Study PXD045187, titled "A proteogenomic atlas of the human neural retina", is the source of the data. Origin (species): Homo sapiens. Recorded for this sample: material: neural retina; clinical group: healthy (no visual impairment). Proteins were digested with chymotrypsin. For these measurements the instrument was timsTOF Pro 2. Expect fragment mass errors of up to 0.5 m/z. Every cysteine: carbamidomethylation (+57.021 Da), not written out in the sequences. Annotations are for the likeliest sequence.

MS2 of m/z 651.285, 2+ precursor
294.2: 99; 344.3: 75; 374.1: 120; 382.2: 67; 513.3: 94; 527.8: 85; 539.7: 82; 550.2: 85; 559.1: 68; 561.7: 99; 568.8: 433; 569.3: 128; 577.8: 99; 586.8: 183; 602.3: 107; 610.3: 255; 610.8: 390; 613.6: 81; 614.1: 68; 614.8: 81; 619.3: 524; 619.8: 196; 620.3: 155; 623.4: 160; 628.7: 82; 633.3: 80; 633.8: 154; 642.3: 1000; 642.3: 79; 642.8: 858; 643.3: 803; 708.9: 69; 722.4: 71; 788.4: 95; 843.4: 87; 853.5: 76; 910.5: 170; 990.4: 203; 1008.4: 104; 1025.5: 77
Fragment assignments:
mz,ion
294.2,y2
374.1,b3-H2O
513.3,y9++
550.2,b5
568.8,b10++
577.8,y10-H2O++
586.8,y10++
623.4,y5
642.3,precursor-H2O++
853.5,y7
910.5,y8
990.4,b9-H2O
1008.4,b9
1025.5,y9
Call: EM(+15.99)DGTENKSKF
Match probability: 99%
Other contenders: none in contention
Modifications: oxidation on M2 | Chemical formula: C53H84N14O22S | Theoretical neutral mass: 1300.5605 Da | Explained intensity: 38% | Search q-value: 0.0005 | Source protein: Alpha-enolase (ENO1, P06733) | Protein positions: 96-106 | Species: Homo sapiens | Measured neutral mass: 1300.555 Da | Order not fixed by the main ion series: N7-S9